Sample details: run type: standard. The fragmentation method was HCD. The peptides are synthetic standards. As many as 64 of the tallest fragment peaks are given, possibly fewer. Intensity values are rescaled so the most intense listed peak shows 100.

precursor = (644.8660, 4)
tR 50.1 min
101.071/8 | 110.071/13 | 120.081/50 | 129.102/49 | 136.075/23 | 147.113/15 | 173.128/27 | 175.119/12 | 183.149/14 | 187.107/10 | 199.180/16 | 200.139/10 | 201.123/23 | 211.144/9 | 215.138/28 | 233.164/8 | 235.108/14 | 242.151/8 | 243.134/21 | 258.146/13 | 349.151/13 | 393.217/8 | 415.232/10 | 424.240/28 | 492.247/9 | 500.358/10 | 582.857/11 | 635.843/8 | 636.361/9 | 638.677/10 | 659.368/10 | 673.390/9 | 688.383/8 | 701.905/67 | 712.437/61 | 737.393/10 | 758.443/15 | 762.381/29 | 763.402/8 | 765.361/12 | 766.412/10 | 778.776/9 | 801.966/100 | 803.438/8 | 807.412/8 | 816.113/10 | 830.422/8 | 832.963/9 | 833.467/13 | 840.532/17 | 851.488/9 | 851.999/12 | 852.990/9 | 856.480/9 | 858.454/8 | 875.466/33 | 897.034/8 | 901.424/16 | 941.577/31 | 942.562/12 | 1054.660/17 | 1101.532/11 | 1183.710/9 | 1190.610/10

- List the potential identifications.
  LENYKNLVSLGYQLTKPDVILR (confident, 99%)

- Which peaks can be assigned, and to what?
  801.97 -> y14^2+; 701.91 -> y12^2+; 712.44 -> y6; 875.47 -> b7; 941.58 -> y8; 762.38 -> b6; 215.14 -> a2; 173.13 -> internal SL-CO; 201.12 -> internal SL; 136.08 -> imm(Y); 243.13 -> b2; 1054.66 -> y9; 840.53 -> y7; 758.44 -> y13^2+; 349.15 -> internal GYQ; 258.15 -> internal SLG; 175.12 -> y1; 582.86 -> y10-H2O^2+; 500.36 -> y4; 187.11 -> internal VS; 778.78 -> y20^3+; 851.49 -> y15^2+; 673.39 -> y11^2+; 101.07 -> imm(Q); 242.15 -> internal QL

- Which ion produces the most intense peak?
  At m/z 801.966: y14^2+, corresponding to the last 14 residues (SLGYQLTKPDVILR), charge 2+.

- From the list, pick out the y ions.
  y1, y4, y6, y7, y8, y9, y11, y12, y13, y14, y15 and y20.

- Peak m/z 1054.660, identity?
  The ion y9 accounts for m/z 1054.660: the last 9 residues (LTKPDVILR), charge 1+.